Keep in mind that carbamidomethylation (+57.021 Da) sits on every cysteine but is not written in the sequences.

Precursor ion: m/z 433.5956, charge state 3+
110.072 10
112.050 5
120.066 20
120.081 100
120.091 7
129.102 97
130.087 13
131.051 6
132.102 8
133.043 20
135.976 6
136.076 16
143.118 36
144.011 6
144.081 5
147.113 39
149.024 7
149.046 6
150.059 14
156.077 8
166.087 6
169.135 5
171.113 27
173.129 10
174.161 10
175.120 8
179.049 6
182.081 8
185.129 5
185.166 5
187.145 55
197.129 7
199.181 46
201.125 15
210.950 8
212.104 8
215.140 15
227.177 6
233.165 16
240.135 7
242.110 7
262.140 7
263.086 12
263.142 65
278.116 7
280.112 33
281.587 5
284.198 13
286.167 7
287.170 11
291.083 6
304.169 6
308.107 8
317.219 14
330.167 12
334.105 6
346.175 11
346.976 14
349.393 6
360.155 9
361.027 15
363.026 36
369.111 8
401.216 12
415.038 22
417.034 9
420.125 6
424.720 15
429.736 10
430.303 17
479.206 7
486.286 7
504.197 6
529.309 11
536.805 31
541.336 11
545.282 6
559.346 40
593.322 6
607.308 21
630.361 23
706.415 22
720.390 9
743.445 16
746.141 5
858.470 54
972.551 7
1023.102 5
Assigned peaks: 175.120 -> y1, 401.216 -> y3, 529.309 -> y4, 630.361 -> y5, 743.445 -> y6, 858.470 -> y7, 429.736 -> y7²⁺, 486.286 -> y8²⁺, 536.805 -> y9²⁺, 227.177 -> b2, 199.181 -> a2
Interpretation: LITIDLTKPER (confidence 0.99)
Precursor error: +3.4 ppm
Bonds covered: 8 of 10
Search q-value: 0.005
Organism: Danio rerio
Measured neutral mass: 1297.765 Da
Residues the ladder does not order: P9-E10

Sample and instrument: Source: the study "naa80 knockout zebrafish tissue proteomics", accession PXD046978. Sample organism: Danio rerio. Sample details: material: gut; genotype: wild type. The proteins underwent trypsin digestion. The instrument was Orbitrap Exploris 480, and the fragmentation method was HCD.